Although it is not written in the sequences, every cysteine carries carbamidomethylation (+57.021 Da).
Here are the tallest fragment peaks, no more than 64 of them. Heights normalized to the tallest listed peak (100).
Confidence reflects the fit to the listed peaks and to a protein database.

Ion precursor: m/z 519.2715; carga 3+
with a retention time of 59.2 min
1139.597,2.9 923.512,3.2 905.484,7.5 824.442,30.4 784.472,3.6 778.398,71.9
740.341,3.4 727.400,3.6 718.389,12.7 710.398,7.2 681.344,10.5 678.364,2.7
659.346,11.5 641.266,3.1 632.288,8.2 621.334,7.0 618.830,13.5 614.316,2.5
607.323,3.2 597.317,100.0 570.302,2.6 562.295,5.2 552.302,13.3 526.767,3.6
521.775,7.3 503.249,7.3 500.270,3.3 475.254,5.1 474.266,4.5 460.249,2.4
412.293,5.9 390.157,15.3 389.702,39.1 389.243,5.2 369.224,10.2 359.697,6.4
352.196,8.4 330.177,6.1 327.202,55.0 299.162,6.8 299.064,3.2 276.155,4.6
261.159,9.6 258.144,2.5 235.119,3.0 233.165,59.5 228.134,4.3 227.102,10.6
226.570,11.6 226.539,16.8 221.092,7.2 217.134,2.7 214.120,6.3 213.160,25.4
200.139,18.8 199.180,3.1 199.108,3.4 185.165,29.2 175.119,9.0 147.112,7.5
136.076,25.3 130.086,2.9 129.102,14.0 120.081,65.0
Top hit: YGVPPHGGIAFGLDR [firm]
Modified residues: none
Precursor error: -1.1 ppm
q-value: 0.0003
Organism: Fervidobacterium pennivorans
Neutral mass: 1554.793 Da
Annotation:
immonium F 120.081
immonium Y 136.076
y1 175.119
b2 221.092
y4 460.249
b10(2+) 475.254
y10(2+) 521.775
y11(2+) 570.302
y5 607.323
y12(2+) 618.830
y6 678.364
y9 905.484
y11 1139.597
Further peaks fit a co-eluting peptide: IVNIPMPPR, 2+, precursor 518.80. Ions: b2 213.160, b3 327.202, y3 369.224, y5 597.317, y6 710.398, y7 824.442, y8 923.512

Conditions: In terms of species, the sample is from Fervidobacterium pennivorans DSM 9078. Experimental condition: strain: DSM 9078; genome: CP003260. The protease used was trypsin. The peptides were measured on Orbitrap Exploris 480.